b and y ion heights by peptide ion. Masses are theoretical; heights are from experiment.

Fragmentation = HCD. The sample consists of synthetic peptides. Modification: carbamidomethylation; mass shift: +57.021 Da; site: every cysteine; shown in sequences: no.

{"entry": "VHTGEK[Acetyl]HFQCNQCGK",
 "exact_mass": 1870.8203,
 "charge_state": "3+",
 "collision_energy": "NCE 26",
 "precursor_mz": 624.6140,
 "peak_mz": [204.134, 237.135, 338.182, 364.165, 416.209, 489.743, 521.216, 524.246, 553.773, 589.745, 606.266, 674.798, 754.839, 766.297, 767.830, 818.354, 831.411, 886.883, 894.356, 1041.424, 1178.483],
 "abundance": [3, 35, 5, 3, 3, 2, 3, 1, 3, 1, 3, 8, 1, 6, 21, 100, 2, 3, 5, 6, 1],
 "ion": ["y2", "b2", "b3", "y3", "b7²⁺", "b8²⁺", "y8²⁺", "b5", "b9²⁺", "y9²⁺", "y5", "y10²⁺", "b12²⁺", "y6", "y12²⁺", "y13²⁺", "b7", "y14²⁺", "y7", "y8", "y9"]}

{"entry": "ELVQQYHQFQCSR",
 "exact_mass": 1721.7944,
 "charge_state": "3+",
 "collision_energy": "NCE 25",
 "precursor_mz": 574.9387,
 "peak_mz": [175.119, 243.134, 262.151, 342.202, 413.187, 422.182, 481.717, 550.240, 563.248, 627.278, 691.307, 697.309, 740.841, 797.383, 825.367, 962.426, 1125.489],
 "abundance": [1, 30, 2, 4, 1, 9, 25, 10, 59, 67, 95, 11, 100, 5, 10, 5, 2],
 "ion": ["y1", "b2", "y2", "b3", "y6²⁺", "y3", "y7²⁺", "y4", "y8²⁺", "y9²⁺", "y10²⁺", "y5", "y11²⁺", "y12²⁺", "y6", "y7", "y8"]}

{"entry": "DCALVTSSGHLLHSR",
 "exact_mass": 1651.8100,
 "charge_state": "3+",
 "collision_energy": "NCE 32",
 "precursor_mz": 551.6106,
 "peak_mz": [175.119, 262.151, 276.065, 347.102, 381.722, 399.210, 410.233, 453.749, 460.186, 497.265, 512.294, 547.789, 597.323, 625.378, 653.865, 689.383, 762.437, 819.458, 906.490, 993.522, 1094.570, 1193.639],
 "abundance": [13, 13, 39, 52, 7, 19, 7, 13, 11, 30, 25, 100, 81, 17, 52, 54, 9, 13, 14, 19, 30, 4],
 "ion": ["y1", "y2", "b2", "b3", "y6²⁺", "y3", "y7²⁺", "y8²⁺", "b4", "y9²⁺", "y4", "y10²⁺", "y11²⁺", "y5", "y12²⁺", "y13²⁺", "y6", "y7", "y8", "y9", "y10", "y11"]}

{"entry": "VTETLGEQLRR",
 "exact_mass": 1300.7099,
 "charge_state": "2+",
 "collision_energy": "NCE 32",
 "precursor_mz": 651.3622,
 "peak_mz": [175.119, 201.123, 330.166, 331.220, 351.206, 379.717, 431.214, 436.259, 444.304, 486.783, 544.298, 551.304, 572.363, 601.319, 601.828, 701.405, 730.362, 758.427, 858.420, 871.511, 971.504, 972.559, 1101.601, 1127.605, 1202.649],
 "abundance": [100, 41, 8, 4, 2, 11, 20, 14, 4, 90, 5, 34, 22, 4, 56, 4, 4, 27, 2, 11, 1, 8, 6, 29, 2],
 "ion": ["y1", "b2", "b3", "y2", "y5²⁺", "y6²⁺", "b4", "y7²⁺", "y3", "y8²⁺", "b5", "y9²⁺", "y4", "b6", "y10²⁺", "y5", "b7", "y6", "b8", "y7", "b9", "y8", "y9", "b10", "y10"]}

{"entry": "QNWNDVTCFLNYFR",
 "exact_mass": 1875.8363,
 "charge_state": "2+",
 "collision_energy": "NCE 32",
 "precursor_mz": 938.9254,
 "peak_mz": [175.119, 243.109, 322.187, 429.188, 485.251, 599.294, 658.258, 712.378, 817.875, 859.446, 1019.477, 1120.524, 1219.593, 1334.620, 1448.663, 1634.742, 1748.785],
 "abundance": [14, 30, 16, 8, 15, 30, 2, 18, 2, 22, 40, 100, 41, 33, 39, 22, 1],
 "ion": ["y1", "b2", "y2", "b3", "y3", "y4", "b5", "y5", "y12²⁺", "y6", "y7", "y8", "y9", "y10", "y11", "y12", "y13"]}

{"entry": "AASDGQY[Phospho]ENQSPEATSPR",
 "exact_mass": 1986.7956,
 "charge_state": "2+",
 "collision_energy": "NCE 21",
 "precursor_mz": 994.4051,
 "peak_mz": [175.119, 272.172, 345.140, 359.204, 460.251, 530.221, 531.289, 660.331, 757.384, 773.250, 793.828, 822.339, 844.416, 879.852, 902.293, 923.368, 958.887, 972.474, 1016.336, 1086.517, 1144.394, 1215.560, 1231.426, 1457.522, 1458.590, 1528.559, 1629.606, 1643.670, 1716.638],
 "abundance": [1, 21, 2, 40, 19, 9, 23, 1, 100, 12, 8, 52, 71, 22, 16, 58, 3, 15, 13, 23, 43, 19, 47, 12, 18, 8, 14, 2, 7],
 "ion": ["y1", "y2", "b4", "y3", "y4", "b6", "y5", "y6", "y7", "b7", "y13²⁺", "y14²⁺", "y8", "y15²⁺", "b8", "y16²⁺", "y17²⁺", "y9", "b9", "y10", "b10", "y11", "b11", "b13", "y12", "b14", "b15", "y14", "b16"]}

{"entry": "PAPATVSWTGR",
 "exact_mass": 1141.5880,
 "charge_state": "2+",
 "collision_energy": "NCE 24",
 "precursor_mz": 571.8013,
 "peak_mz": [169.097, 337.187, 438.235, 487.756, 519.267, 523.275, 537.303, 606.299, 705.368, 806.416, 877.453, 974.505, 1045.542],
 "abundance": [19, 3, 2, 100, 3, 7, 2, 10, 5, 10, 4, 27, 2],
 "ion": ["b2", "b4", "b5", "y9²⁺", "y4", "y10²⁺", "b6", "y5", "y6", "y7", "y8", "y9", "y10"]}

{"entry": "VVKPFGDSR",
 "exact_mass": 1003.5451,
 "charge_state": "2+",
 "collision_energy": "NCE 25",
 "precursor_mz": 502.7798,
 "peak_mz": [199.144, 262.151, 327.239, 339.664, 403.711, 434.199, 453.246, 581.268, 678.321, 743.409, 806.416],
 "abundance": [8, 26, 4, 4, 56, 1, 5, 3, 100, 11, 15],
 "ion": ["b2", "y2", "b3", "y6²⁺", "y7²⁺", "y4", "y8²⁺", "y5", "y6", "b7", "y7"]}

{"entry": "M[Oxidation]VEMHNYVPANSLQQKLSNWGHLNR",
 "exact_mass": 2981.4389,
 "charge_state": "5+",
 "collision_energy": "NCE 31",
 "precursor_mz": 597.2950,
 "peak_mz": [175.119, 247.111, 270.156, 289.162, 298.667, 376.154, 379.652, 402.246, 461.183, 492.244, 539.305, 548.786, 560.969, 596.326, 598.983, 612.833, 622.662, 655.013, 676.863, 696.340, 740.892, 742.391, 780.405, 782.406, 797.434, 840.950, 896.449, 897.972, 921.359, 933.490, 982.016, 983.481, 1096.565, 1224.660],
 "abundance": [36, 13, 6, 6, 6, 9, 30, 19, 30, 13, 19, 13, 6, 51, 17, 17, 9, 100, 9, 4, 19, 6, 9, 23, 13, 17, 13, 34, 32, 23, 11, 30, 17, 6],
 "ion": ["y1", "b2", "y4²⁺", "y2", "y5²⁺", "b3", "b6²⁺", "y3", "b7²⁺", "y8²⁺", "y4", "y9²⁺", "y14³⁺", "y5", "y15³⁺", "y10²⁺", "y16³⁺", "y17³⁺", "y11²⁺", "b18³⁺", "y12²⁺", "y19³⁺", "y20³⁺", "y6", "y13²⁺", "y14²⁺", "y7", "y15²⁺", "b7", "y16²⁺", "y17²⁺", "y8", "y9", "y10"]}

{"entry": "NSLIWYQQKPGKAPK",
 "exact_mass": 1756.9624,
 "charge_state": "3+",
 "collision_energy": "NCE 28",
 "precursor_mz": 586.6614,
 "peak_mz": [147.113, 202.082, 244.166, 299.190, 315.166, 315.203, 428.250, 491.296, 572.827, 597.372, 614.330, 665.867, 722.409, 725.467, 778.951, 822.467, 853.525, 981.584, 1144.647, 1330.727],
 "abundance": [6, 24, 14, 1, 37, 5, 7, 5, 32, 18, 1, 100, 83, 4, 40, 10, 4, 3, 4, 1],
 "ion": ["y1", "b2", "y2", "y6²⁺", "b3", "y3", "b4", "y9²⁺", "y10²⁺", "y6", "b5", "y11²⁺", "y12²⁺", "y7", "y13²⁺", "y14²⁺", "y8", "y9", "y10", "y11"]}